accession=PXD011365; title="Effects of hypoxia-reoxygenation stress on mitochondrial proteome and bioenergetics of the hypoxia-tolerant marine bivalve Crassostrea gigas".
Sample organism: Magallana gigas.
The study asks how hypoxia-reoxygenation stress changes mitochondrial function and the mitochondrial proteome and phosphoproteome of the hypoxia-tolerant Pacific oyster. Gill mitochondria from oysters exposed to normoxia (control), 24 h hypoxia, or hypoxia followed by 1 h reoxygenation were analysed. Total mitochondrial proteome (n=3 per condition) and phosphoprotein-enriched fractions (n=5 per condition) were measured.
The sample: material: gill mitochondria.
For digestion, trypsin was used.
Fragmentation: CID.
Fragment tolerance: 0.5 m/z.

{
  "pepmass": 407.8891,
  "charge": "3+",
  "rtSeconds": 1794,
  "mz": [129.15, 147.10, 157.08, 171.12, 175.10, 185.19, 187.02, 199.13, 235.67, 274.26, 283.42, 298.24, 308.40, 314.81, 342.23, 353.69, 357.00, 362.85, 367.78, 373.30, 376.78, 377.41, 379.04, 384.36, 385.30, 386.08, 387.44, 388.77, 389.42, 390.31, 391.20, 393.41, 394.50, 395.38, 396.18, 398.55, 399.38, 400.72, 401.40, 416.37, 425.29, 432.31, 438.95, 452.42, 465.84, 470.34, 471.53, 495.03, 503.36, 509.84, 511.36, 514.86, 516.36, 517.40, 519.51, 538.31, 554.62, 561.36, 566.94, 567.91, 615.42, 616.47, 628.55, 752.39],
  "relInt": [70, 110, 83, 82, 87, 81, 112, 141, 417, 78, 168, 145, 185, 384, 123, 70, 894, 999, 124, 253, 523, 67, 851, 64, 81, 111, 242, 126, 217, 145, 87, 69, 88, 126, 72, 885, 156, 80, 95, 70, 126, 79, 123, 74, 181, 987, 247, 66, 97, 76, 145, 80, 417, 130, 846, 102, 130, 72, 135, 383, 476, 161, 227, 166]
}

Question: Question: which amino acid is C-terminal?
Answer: Lysine, K.

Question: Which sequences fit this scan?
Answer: SPYKLYPPEK
Reliability: very likely

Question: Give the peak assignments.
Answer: 129.15: y1-H2O; 147.10: y1; 157.08: a2; 185.19: b2; 235.67: y4++; 373.30: y3; 376.78: b6++; 379.04: y9+++; 416.37: b7-H2O++; 425.29: b7++; 452.42: y4-H2O; 470.34: y4; 471.53: y4 isotope; 519.51: y8++; 538.31: b9++; 567.91: y9++; 752.39: b6

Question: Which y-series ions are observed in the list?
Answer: y1, y3, y4, y8 and y9.

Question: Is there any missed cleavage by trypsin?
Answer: The chain stayed uncut after K4, which makes 1.